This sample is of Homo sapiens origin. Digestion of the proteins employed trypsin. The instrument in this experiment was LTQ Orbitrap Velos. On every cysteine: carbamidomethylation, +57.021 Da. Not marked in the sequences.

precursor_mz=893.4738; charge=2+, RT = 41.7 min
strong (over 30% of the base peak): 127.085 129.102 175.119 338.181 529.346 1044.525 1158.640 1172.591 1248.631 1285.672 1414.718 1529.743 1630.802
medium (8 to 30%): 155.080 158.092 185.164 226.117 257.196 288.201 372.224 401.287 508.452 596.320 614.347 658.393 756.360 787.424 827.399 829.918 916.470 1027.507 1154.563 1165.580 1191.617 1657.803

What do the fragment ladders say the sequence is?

With m/z 893.4738 and charge 2+, the precursor has a neutral mass of 1784.933 Da.

The y series goes from the C-terminus, and its starting value is water plus a proton (19.018):
y1 175.119: +156.101 = R
y2 288.201: +113.082 = L/I
y3 401.287: +113.086 = L/I
y4 529.346: +128.059 = Q
y5 658.393: +129.047 = E
y6 787.424: +129.031 = E
y7 916.470: +129.046 = E
y8 1044.525: +128.055 = Q
y9 1172.591: +128.066 = Q
y10 1285.672: +113.081 = L/I
y11 1414.718: +129.046 = E
y12 1529.743: +115.025 = D
The whole peptide (MH+) lies 256.20 above the last y ion, matching a mass that would fit K + K

b series, read from the N-terminus, beginning at a proton (1.007):
b2 257.196: +256.189 = a mass that would fit K + K
b3 372.224: +115.028 = D
b5 614.347: +242.123 = a gap consistent with E + L/I, or K + N

Reading, N- to C-terminus: <gap 256.189>DELQQEEEQLLR (unresolved stretches are given as masses). Read L as L or I.

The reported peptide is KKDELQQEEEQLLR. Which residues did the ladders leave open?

The gap of 256.189 is KK, calculated 256.190.
The whole peptide comes to 1784.927 Da, against 1784.933 measured.

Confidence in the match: very high
Ions assigned: y1-NH3 = 158.092, y1 = 175.119, b2 = 257.196, y2 = 288.201, b3 = 372.224, y3 = 401.287, y4 = 529.346, b5 = 614.347, y5 = 658.393, y12-H2O 2+ = 756.360, y6 = 787.424, y7 = 916.470, y8-NH3 = 1027.507, y8 = 1044.525, y9-H2O = 1154.563, y9 = 1172.591, y10 = 1285.672, y11 = 1414.718, y12 = 1529.743
Apparently also in the isolation window: GPPGPMGPPGLAGPPGESGR, 2+, precursor 892.94. Ions: b2 = 155.080, y9 = 827.399, y13 = 1191.617, y14 = 1248.631, y18 = 1630.802